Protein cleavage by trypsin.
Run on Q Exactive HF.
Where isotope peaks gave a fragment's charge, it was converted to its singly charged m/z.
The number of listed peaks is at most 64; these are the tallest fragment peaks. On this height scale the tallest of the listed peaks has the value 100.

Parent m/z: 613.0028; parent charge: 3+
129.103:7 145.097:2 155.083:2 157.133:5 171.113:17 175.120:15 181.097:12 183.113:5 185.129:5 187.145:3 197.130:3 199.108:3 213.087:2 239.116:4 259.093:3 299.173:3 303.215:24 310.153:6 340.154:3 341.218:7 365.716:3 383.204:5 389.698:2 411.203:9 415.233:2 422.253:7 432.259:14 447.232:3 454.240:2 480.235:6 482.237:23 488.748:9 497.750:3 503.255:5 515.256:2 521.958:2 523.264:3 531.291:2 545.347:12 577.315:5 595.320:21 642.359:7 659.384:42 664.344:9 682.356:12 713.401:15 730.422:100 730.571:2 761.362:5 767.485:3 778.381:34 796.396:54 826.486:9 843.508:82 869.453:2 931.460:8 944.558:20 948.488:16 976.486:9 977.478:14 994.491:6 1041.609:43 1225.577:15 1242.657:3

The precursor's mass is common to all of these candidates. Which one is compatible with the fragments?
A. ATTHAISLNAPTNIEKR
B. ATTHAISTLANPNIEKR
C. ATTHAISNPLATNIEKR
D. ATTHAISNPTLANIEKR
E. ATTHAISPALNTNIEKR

Choose D, ATTHAISNPTLANIEKR. Ion types: b and y; matched: 10 for A, 10 for B, 14 for C, 19 for D and 10 for E.

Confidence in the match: confident, 99%
Interpreted peaks: 145.097 a2; 155.083 b2-18; 157.133 int. AI-28; 171.113 int. PT-28; 175.120 y1; 181.097 int. PT-18; 185.129 int. AI; 199.108 int. PT; 239.116 int. TH; 299.173 int. LAN; 303.215 y2; 310.153 int. THA; 365.716 y6^2; 383.204 a4; 389.698 b8-18^2; 411.203 b4; 415.233 y3-17; 422.253 y7^2; 432.259 y3; 447.232 b9^2; 454.240 a5; 482.237 b5; 488.748 b10-18^2; 497.750 b10^2; 521.958 y14^3; 545.347 y4; 577.315 b6-18; 595.320 b6; 642.359 y5-17; 659.384 y5; 664.344 b7-18; 682.356 b7; 713.401 y6-17; 730.422 y6; 778.381 b8-18; 796.396 b8; 826.486 y7-17; 843.508 y7; 944.558 y8; 976.486 b10-18; 977.478 b10-17; 994.491 b10; 1041.609 y9